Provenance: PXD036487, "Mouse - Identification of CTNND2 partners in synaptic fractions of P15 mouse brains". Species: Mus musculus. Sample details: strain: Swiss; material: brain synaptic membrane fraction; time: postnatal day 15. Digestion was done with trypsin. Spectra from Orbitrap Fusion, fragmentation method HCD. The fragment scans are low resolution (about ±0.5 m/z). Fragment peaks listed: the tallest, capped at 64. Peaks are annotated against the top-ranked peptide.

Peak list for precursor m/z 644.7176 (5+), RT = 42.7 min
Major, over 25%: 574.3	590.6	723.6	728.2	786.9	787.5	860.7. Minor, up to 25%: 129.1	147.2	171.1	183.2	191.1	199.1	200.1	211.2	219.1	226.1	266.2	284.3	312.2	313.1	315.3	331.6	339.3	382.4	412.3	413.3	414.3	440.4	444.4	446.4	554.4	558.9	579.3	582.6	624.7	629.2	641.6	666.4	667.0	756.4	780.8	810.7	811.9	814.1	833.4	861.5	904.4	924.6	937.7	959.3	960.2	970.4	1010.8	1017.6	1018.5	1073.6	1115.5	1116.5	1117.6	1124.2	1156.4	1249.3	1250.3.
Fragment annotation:
- 147.2: y1 +K
- 315.3: y3 +PA
- 412.3: y4 +P
- 382.4: y7²⁺ +THI
- 666.4: y18³⁺
- 1249.3: y22²⁺
- 199.1: b2 +TP
- 312.2: b3 +L
- 723.6: b7
- 129.1: y1-H2O
- 171.1: a2
- 284.3: a3
- 641.6: precursor-H2O⁵⁺
- 413.3: y4 13C
Candidate: TPLPTVNERDTENHTSVDGYTETHIPPAK [0.90]
PTMs: none
Formula: C138H215N39O50
Calculated mass: 3218.5480 Da
Matched intensity: 21%
Protein match: Serine/threonine-protein kinase MARK1 (Mark1, Q8VHJ5)
Protein positions: 5-33
Order taken from the database: T1-P2, P4-N7, E8-T11, E12-E22, T23-I25, P27-A28